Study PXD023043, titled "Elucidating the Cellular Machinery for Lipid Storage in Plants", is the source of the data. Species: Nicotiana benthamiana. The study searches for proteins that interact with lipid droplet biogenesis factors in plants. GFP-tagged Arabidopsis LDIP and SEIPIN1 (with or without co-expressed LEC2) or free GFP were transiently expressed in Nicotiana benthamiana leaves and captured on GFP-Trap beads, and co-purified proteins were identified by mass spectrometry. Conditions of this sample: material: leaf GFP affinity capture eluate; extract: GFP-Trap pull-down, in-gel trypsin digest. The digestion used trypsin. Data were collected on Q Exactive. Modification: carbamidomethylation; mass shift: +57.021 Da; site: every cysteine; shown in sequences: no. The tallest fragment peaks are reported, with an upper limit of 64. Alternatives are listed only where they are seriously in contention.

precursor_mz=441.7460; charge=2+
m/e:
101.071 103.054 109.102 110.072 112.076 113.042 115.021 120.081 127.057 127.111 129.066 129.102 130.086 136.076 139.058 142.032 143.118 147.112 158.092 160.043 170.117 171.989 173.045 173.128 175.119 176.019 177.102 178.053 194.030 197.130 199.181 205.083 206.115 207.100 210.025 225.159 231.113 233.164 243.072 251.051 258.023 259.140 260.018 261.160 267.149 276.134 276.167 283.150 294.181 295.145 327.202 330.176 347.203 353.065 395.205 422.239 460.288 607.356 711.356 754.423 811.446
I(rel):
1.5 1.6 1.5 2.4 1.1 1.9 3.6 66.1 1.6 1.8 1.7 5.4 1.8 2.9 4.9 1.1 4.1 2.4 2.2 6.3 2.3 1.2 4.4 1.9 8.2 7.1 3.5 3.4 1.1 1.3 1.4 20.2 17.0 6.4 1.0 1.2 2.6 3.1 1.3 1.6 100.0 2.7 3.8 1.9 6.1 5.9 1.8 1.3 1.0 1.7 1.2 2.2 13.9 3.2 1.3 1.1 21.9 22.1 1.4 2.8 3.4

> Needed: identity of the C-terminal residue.
Residue: arginine (R).

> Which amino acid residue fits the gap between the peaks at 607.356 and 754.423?
The gap amounts to 147.067; the matching residue is phenylalanine (F) at residue mass 147.068.

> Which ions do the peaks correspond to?
175.119 y1, 276.167 y2, 347.203 y3, 460.288 y4, 607.356 y5, 754.423 y6, 811.446 y7, 129.066 b2, 276.134 b3, 158.092 y1-NH3, 259.140 y2-NH3, 330.176 y3-NH3, 101.071 a2, 120.081 immonium F

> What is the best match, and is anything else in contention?
AGFFIATR
Chance of being right: 0.99

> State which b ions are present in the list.
b2 and b3.

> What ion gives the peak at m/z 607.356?
At m/z 607.356 the ion is y5, which denotes the last 5 residues (FIATR), charge 1+.

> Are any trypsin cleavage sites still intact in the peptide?
No site was missed.

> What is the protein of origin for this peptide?
Pentatricopeptide repeat-containing protein At5g46580, chloroplastic (LOC104234065, A0A1U7XHB9, Nicotiana sylvestris), residues 684 to 691 (not unique: other genes encoding it, 2).